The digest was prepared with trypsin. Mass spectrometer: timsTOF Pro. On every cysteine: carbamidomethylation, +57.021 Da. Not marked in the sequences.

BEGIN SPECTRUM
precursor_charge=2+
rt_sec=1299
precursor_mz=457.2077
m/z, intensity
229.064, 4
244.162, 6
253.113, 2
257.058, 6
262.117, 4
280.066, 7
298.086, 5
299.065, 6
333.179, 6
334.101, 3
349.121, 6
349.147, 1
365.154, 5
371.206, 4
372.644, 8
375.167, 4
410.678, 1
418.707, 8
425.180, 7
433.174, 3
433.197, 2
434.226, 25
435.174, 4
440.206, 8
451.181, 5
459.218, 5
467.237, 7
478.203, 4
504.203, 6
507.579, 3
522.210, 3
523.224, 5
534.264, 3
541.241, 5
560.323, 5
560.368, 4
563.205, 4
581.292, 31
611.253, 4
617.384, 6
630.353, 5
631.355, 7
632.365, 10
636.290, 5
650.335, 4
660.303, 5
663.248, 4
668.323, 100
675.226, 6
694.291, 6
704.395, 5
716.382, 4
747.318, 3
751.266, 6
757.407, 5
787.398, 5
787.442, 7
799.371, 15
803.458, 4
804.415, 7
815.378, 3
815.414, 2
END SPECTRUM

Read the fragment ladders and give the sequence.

Precursor at m/z 457.2077 and 2+, hence neutral mass 912.401 Da.

For the y series, read from the C-terminus and start from water plus a proton (19.018):
y? 333.179: +314.161 = a gap that fits K + W (order open)
y? 434.226: +101.047 = T
y? 581.292: +147.066 = F
y? 668.323: +87.031 = S
y? 799.371: +131.048 = M
Gap from the last y ion to MH+: 114.04 = N

Together the steps give NMSFT{314.161}, with each open stretch written as its mass.

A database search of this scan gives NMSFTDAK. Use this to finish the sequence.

- DAK: calculated 314.159, observed 314.161
Calculated mass 912.401 Da; observed 912.401 Da.

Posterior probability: 0.99
Marked peaks:
y6 668.323
y5 581.292
y4 434.226
y7 799.371
y3 333.179
int. SFTD 451.181
b2-NH3 229.064